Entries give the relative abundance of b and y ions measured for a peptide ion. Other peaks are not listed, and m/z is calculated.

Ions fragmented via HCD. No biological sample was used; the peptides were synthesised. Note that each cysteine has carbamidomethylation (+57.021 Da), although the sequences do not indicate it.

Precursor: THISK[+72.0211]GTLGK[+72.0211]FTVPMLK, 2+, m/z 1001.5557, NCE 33
147.113 | 8 y1
239.114 | 94 b2
260.197 | 20 y2
352.198 | 42 b3
391.237 | 7 y3
439.230 | 10 b4
488.290 | 100 y4
584.322 | 2 b10++
587.359 | 5 y5
639.346 | 9 b5
688.406 | 7 y6
696.367 | 6 b6
708.380 | 2 b12++
797.415 | 7 b7
835.475 | 7 y7
910.499 | 9 b8
951.032 | 3 y16++
967.521 | 6 b9
1092.612 | 9 y9
1167.637 | 14 b10
1205.696 | 3 y10
1306.744 | 3 y11
1314.705 | 7 b11
1363.765 | 17 y12
1415.753 | 5 b12
1514.821 | 10 b13
1563.881 | 4 y13
1650.913 | 12 y14
1763.998 | 7 y15

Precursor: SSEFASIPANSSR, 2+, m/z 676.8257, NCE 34
175.071 | 6 b2
175.119 | 18 y1
304.114 | 10 b3
316.162 | 2 y6++
451.182 | 5 b4
463.226 | 3 y4
631.316 | 100 y6
633.310 | 3 y12++
744.400 | 13 y7
831.432 | 46 y8
902.469 | 35 y9
1049.537 | 16 y10

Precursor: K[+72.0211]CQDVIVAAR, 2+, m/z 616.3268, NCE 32
175.119 | 30 y1
246.156 | 16 y2
317.193 | 36 y3
352.158 | 1 b5++
372.224 | 1 y7++
408.700 | 4 b6++
416.262 | 41 y4
436.253 | 1 y8++
493.752 | 1 b8++
516.269 | 1 y9++
529.271 | 1 b9++
529.346 | 40 y5
628.414 | 25 y6
703.308 | 4 b5
743.441 | 46 y7
871.500 | 100 y8
986.498 | 1 b8
1031.530 | 1 y9

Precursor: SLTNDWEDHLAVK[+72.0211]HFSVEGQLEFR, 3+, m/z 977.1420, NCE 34
175.119 | 19 y1
201.123 | 39 b2
226.119 | 2 y3++
302.171 | 11 b3
322.187 | 42 y2
451.230 | 6 y3
531.241 | 7 b5
564.314 | 6 y4
674.836 | 15 y11++
692.373 | 4 y5
717.320 | 2 b6
749.394 | 40 y6
774.894 | 10 y12++
859.947 | 7 y14++
878.437 | 40 y7
916.489 | 7 y15++
933.444 | 3 b15++
961.390 | 3 b8
976.961 | 4 b16++
977.505 | 49 y8
985.018 | 18 y16++
1042.532 | 6 y17++
1064.537 | 100 y9
1098.449 | 10 b9
1107.053 | 13 y18++
1183.556 | 5 b20++
1200.093 | 8 y19++
1211.605 | 79 y10
1257.606 | 6 y20++
1282.570 | 15 b11
1314.628 | 8 y21++
1348.664 | 49 y11
1365.151 | 8 y22++
1381.638 | 21 b12
1548.781 | 22 y12
1581.754 | 11 b13
1647.849 | 10 y13
1718.886 | 16 y14
1831.970 | 4 y15

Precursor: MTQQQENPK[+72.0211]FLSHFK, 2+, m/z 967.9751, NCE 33
147.113 | 13 y1
233.095 | 10 b2
294.181 | 21 y2
431.240 | 41 y3
489.213 | 17 b4
518.272 | 53 y4
631.356 | 44 y5
778.425 | 56 y6
1075.594 | 100 y8
1189.636 | 36 y9
1318.679 | 39 y10
1446.738 | 11 y11